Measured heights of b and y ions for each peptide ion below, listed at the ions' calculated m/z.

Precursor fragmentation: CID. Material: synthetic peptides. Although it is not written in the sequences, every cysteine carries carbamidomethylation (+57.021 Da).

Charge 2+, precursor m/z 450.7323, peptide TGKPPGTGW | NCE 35
159.076 [11%] b2
205.097 [21%] y1
241.142 [1%] b5²⁺
262.119 [19%] y2
287.171 [21%] b3
320.177 [1%] b7²⁺
348.687 [2%] b8²⁺
363.166 [5%] y3
371.698 [7%] y7²⁺
384.224 [4%] b4
400.208 [1%] y8²⁺
420.188 [15%] y4
481.277 [4%] b5
517.241 [7%] y5
538.298 [6%] b6
614.293 [100%] y6
639.346 [24%] b7
696.367 [37%] b8
742.388 [34%] y7
799.410 [15%] y8

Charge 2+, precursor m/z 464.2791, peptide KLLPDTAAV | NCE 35
189.123 [12%] y2
242.186 [6%] b2
260.160 [2%] y3
284.179 [1%] b5²⁺
334.703 [1%] b6²⁺
355.270 [92%] b3
361.208 [4%] y4
370.221 [8%] b7²⁺
405.740 [77%] b8²⁺
452.323 [3%] b4
476.235 [1%] y5
567.350 [3%] b5
573.288 [100%] y6
668.398 [3%] b6
686.372 [11%] y7
739.435 [31%] b7
799.456 [1%] y8
810.472 [83%] b8

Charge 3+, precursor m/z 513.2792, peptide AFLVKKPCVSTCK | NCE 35
147.113 [1%] y1
154.075 [1%] y2²⁺
219.113 [17%] b2
248.115 [1%] y4²⁺
280.184 [1%] b5²⁺
297.649 [1%] y5²⁺
307.143 [1%] y2
332.197 [15%] b3
344.231 [1%] b6²⁺
377.665 [1%] y6²⁺
392.758 [1%] b7²⁺
408.191 [3%] y3
426.191 [8%] y7²⁺
431.265 [4%] b4
490.239 [40%] y8²⁺
495.223 [17%] y4
522.307 [1%] b9²⁺
554.286 [25%] y9²⁺
559.360 [1%] b5
565.823 [1%] b10²⁺
594.292 [4%] y5
603.820 [39%] y10²⁺
616.347 [1%] b11²⁺
660.362 [100%] y11²⁺
687.455 [3%] b6
696.362 [5%] b12²⁺
733.897 [4%] y12²⁺
754.322 [1%] y6
784.508 [1%] b7
851.375 [16%] y7
944.539 [1%] b8
979.470 [4%] y8
1043.607 [1%] b9
1107.565 [1%] y9